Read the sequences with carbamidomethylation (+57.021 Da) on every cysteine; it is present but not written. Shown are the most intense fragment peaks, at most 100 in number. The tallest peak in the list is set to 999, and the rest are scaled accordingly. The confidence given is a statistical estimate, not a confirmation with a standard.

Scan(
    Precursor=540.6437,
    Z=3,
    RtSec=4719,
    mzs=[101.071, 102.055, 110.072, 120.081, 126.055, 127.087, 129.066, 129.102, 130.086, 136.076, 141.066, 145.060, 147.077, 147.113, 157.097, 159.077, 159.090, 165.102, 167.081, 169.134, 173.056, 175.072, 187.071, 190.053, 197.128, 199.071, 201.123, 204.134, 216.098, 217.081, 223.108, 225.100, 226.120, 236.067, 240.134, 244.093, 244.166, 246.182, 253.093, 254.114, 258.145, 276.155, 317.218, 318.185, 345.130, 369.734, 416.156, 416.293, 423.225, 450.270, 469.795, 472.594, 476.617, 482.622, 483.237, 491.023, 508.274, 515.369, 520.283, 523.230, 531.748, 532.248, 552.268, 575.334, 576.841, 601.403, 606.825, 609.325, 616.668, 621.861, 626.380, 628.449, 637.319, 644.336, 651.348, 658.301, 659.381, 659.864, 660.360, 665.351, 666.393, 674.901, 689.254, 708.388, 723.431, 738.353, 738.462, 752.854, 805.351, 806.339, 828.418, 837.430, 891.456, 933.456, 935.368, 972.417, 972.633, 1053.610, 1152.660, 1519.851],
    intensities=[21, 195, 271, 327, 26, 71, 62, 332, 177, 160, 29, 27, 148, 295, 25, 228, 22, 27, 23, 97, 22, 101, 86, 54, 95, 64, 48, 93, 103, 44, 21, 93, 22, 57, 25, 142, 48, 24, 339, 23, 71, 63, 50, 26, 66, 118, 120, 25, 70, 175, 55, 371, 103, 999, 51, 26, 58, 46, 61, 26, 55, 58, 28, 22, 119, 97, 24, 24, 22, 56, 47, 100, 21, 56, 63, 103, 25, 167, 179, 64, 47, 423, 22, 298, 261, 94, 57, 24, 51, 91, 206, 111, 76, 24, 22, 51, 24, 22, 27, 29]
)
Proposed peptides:
- SSPPVVDTVHGKVLGK [0.99]
PTMs: none
Calculated mass: 1618.9043 Da
Intensity explained: 41%
Cleavages seen: 12 of 15
Taxon: Homo sapiens
Annotated peaks: 482.622 y14 3+, 674.901 y13 2+, 129.102 y1-H2O, 147.113 y1, 110.072 immonium H, 723.431 y14 2+, 130.086 y1-NH3, 450.270 y13 3+, 147.077 a2, 576.841 y11 2+, 369.734 y7 2+, 175.072 b2, 601.403 y6, 204.134 y2, 508.274 internal-PPVVD, 738.462 y7, 469.795 y9 2+, 317.218 y3, 626.380 y12 2+, 666.393 y13-NH3 2+, 1152.660 y11, 416.293 y4, 609.325 internal-PPVVDT, 254.114 b3-H2O, 1053.610 y10

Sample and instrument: Source species: Homo sapiens. Experimental condition: method: Q Exactive, LC-MS/MS. Fragmented by HCD.